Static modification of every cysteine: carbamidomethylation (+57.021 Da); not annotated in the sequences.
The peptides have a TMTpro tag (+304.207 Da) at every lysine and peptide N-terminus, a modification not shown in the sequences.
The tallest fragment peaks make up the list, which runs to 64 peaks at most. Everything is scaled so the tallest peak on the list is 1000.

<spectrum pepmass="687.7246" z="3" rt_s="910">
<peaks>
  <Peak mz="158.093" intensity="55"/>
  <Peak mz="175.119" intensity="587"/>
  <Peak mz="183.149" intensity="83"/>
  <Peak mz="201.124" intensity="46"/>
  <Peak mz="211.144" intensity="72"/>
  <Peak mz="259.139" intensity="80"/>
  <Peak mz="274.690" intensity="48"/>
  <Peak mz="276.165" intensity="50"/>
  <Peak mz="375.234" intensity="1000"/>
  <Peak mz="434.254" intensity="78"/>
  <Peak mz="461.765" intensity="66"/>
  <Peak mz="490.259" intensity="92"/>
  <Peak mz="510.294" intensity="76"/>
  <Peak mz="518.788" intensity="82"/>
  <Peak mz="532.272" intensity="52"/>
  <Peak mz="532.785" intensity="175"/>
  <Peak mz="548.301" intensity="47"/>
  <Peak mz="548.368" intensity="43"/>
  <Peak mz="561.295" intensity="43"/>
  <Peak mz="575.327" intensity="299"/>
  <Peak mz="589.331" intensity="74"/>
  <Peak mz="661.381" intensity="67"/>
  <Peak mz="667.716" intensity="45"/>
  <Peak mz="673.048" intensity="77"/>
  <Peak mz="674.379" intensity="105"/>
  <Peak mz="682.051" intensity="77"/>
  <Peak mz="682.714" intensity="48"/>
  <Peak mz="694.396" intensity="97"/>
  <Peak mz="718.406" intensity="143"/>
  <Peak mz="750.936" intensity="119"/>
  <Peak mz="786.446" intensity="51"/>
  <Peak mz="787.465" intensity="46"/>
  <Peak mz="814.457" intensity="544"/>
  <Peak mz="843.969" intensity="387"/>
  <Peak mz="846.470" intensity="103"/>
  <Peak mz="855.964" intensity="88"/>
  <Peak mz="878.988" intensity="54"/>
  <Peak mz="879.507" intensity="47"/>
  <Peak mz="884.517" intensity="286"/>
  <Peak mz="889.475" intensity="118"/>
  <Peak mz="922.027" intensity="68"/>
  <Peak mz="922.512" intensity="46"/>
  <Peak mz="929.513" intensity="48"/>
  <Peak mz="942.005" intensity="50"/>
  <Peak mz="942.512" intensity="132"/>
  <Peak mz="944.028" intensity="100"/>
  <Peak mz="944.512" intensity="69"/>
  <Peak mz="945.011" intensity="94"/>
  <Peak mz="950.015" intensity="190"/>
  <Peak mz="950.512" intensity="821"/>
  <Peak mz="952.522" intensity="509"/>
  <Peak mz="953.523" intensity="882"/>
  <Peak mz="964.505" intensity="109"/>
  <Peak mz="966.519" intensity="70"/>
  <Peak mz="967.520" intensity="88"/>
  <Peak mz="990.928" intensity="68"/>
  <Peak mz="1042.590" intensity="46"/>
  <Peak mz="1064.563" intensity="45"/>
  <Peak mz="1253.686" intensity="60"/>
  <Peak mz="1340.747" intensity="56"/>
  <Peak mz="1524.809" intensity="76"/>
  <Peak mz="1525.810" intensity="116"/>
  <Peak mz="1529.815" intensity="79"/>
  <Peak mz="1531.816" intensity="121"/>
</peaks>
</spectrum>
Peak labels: none
Sequences that fit: no reliable match

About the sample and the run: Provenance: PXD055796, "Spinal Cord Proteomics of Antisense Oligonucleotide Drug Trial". The sample is from Homo sapiens. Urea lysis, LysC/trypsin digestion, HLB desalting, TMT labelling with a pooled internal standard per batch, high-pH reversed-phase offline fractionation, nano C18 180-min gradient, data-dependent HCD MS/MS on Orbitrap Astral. Protease: trypsin. Instrument: Orbitrap Astral (fragmentation by HCD).